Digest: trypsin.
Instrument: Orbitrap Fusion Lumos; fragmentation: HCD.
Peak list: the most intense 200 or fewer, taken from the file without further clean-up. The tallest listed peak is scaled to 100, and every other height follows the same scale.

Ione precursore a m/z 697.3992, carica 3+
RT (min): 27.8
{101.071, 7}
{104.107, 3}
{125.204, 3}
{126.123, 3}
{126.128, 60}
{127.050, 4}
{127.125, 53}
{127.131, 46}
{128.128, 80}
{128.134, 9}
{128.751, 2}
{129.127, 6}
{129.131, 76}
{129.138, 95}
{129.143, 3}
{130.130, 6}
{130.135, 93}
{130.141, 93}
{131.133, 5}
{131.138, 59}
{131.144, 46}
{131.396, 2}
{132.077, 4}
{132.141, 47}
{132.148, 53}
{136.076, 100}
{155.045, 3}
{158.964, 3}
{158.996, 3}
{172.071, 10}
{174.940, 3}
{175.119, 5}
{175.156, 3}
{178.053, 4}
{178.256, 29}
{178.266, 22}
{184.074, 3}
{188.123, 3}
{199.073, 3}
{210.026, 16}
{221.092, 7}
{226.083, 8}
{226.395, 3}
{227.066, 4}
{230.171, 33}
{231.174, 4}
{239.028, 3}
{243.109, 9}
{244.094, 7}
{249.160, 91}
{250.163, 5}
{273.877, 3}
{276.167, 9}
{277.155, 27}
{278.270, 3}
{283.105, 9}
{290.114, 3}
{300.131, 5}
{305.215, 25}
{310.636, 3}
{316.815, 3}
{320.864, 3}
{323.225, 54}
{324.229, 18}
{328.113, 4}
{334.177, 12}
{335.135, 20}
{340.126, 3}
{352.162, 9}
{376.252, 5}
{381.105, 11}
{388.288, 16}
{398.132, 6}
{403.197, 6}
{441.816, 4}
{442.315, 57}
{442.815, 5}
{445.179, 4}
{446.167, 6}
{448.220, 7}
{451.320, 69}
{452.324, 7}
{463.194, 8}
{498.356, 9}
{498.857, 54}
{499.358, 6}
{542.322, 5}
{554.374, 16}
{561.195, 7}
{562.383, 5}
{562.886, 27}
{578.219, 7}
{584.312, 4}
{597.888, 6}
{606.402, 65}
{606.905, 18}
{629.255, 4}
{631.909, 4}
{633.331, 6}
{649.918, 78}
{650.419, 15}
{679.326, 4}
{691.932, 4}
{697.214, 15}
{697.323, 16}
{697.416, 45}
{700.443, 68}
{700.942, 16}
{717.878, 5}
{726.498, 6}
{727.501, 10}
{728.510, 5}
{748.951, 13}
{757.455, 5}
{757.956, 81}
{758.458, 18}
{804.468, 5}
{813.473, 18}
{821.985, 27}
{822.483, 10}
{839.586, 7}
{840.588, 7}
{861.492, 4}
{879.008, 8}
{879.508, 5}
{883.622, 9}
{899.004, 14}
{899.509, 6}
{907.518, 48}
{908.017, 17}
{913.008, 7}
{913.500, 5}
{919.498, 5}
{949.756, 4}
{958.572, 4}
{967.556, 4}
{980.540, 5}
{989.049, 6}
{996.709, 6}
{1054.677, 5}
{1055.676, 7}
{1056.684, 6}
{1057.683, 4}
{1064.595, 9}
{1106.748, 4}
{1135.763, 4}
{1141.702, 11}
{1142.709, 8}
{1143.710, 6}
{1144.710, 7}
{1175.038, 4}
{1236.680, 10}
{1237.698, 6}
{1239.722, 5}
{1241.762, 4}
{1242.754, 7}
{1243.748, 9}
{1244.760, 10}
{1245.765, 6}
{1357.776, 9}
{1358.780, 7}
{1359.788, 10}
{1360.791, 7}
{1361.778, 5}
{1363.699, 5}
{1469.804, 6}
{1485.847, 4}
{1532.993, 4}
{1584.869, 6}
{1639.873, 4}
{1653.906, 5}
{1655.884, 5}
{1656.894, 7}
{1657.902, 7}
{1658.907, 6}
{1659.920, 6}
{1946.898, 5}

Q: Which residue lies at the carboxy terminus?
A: That is lysine (K).

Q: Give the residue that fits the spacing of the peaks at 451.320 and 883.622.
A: gap=432.302; residue=lysine (K) with a TMTpro tag; residue mass=432.302

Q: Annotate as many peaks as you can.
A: 451.320: y1 +K[TMTpro], 883.622: y2 +K[TMTpro], 442.315: y2 2+, 996.709: y3 +L, 498.857: y3 2+, 562.886: y4 2+ +Q, 606.402: y5 2+ +S, 649.918: y6 2+ +S, 700.443: y7 2+ +T, 757.956: y8 2+ +D, 821.985: y9 2+ +Q, 879.008: y10 2+ +N, 907.518: y11 2+ +G, 989.049: y12 2+ +Y, 277.155: b2 +IY, 334.177: b3 +G, 448.220: b4 +N, 1639.873: b12, 1106.748: y4-H2O, 554.374: y4-NH3 2+, 597.888: y5-NH3 2+, 691.932: y7-NH3 2+, 748.951: y8-H2O 2+, 813.473: y9-NH3 2+, 899.004: y11-NH3 2+, 980.540: y12-NH3 2+, 249.160: a2, 172.071: int(GN), 221.092: int(YG), 243.109: int(NQ), 244.094: int(QD), 300.131: int(GNQ), 335.135: int(YGN), 463.194: int(YGNQ), 101.071: immonium Q, 136.076: immonium Y, 305.215: tag ion, 126.123: reporter, 126.128: reporter, 127.125: reporter, 127.131: reporter, 128.128: reporter, 128.134: reporter, 129.127: reporter, 129.131: reporter, 129.138: reporter, 129.143: reporter, 130.130: reporter, 130.135: reporter, 130.141: reporter, 131.133: reporter, 131.138: reporter, 131.144: reporter, 132.141: reporter, 132.148: reporter, 250.163: a2 iso1, 442.815: y2 2+ iso1, 452.324: y1 iso1, 499.358: y3 2+ iso1, 606.905: y5 2+ iso1, 650.419: y6 2+ iso1, 700.942: y7 2+ iso1, 758.458: y8 2+ iso1, 822.483: y9 2+ iso1, 879.508: y10 2+ iso1, 899.509: y11-NH3 2+ iso1, 908.017: y11 2+ iso1

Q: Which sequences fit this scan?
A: IYGNQDTSSQLK[TMTpro]K[TMTpro], probability 0.99

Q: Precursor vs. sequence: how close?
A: Expected m/z 697.3961; deviation +4.4 ppm.